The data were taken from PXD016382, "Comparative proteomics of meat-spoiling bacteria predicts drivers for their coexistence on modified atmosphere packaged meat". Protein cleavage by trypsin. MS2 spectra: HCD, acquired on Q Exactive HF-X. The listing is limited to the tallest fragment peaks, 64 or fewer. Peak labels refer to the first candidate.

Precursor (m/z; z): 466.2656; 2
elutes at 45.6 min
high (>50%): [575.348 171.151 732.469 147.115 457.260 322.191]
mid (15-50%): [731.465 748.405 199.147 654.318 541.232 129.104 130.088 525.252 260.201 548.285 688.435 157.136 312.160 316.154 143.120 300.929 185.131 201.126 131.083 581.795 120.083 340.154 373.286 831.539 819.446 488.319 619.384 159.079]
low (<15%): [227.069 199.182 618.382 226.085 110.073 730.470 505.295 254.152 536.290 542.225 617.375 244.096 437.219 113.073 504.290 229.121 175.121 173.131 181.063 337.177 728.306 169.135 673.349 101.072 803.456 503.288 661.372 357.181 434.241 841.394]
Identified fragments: 147.12 = y1 +K | 260.20 = y2 +I | 373.29 = y3 +L | 488.32 = y4 +D | 575.35 = y5 +S | 688.44 = y6 +I | 803.46 = y7 +D | 244.10 = b2 +QD | 357.18 = b3 +I | 129.10 = y1-H2O | 130.09 = y1-NH3 | 226.09 = b2-H2O | 227.07 = b2-NH3 | 340.15 = b3-NH3 | 541.23 = b5-H2O | 654.32 = b6-H2O | 101.07 = a1 | 457.26 = p-H2O²⁺ | 316.15 = internal DIS
Suggested sequence: QDISDLIK
Assignment confidence: 0.99
Runners-up: none in contention
Formula: C40H70N10O15; Cleavages seen: 7 of 7; Organism: Carnobacterium divergens; Order not shown by the fragments: none